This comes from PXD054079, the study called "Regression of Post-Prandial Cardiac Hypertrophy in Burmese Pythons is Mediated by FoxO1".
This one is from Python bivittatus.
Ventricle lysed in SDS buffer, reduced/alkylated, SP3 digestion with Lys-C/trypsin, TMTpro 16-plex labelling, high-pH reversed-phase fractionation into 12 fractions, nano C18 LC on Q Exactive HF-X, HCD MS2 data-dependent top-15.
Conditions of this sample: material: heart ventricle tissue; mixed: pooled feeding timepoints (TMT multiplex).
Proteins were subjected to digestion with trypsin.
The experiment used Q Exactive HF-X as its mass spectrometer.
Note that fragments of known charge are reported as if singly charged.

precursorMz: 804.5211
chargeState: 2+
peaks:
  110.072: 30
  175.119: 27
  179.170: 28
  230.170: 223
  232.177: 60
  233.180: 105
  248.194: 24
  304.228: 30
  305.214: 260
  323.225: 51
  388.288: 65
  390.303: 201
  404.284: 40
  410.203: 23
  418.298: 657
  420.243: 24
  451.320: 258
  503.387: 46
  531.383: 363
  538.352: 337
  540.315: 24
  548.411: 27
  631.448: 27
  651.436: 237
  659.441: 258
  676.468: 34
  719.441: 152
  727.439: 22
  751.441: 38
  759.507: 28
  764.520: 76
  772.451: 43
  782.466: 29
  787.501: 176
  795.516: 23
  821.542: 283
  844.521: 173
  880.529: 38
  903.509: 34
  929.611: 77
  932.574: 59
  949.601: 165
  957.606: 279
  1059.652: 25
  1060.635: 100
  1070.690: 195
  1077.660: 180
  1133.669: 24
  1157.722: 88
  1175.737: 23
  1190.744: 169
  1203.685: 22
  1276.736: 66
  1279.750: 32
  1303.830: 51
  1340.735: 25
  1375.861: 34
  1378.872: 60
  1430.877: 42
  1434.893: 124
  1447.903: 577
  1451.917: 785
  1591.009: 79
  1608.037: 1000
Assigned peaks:
451.32,y1 +K(+304.21)
538.35,y2 +S
651.44,y3 +L
764.52,y4 +L
821.54,y5 +G
949.60,y6 +Q
1077.66,y7 +Q
1190.74,y8 +I
418.30,b1 +(+304.21)-L
531.38,b2 +I
659.44,b3 +Q
787.50,b4 +Q
844.52,b5 +G
957.61,b6 +L
1070.69,b7 +L
1157.72,b8 +S
932.57,y6-NH3
1059.65,y7-H2O
1060.64,y7-NH3
390.30,a1
503.39,a2
631.45,a3
759.51,a4
929.61,a6
795.52,parent-H2O 2+
1608.04,parent
305.21,tag ion
Match: (+304.21)-LIQQGLLSK(+304.21)
Confidence: 99%
Mods: a TMTpro tag on the N-terminus and a TMTpro tag on K9 | Formula: C61[13C]14H132N14[15N]4O19 | Intensity explained: 65% | Protein: ATP-dependent RNA helicase SUPV3L1, mitochondrial (SUPV3L1, A0A9F2KWP5) | Location: 754-762 | Species: Python bivittatus | Order taken from the database: none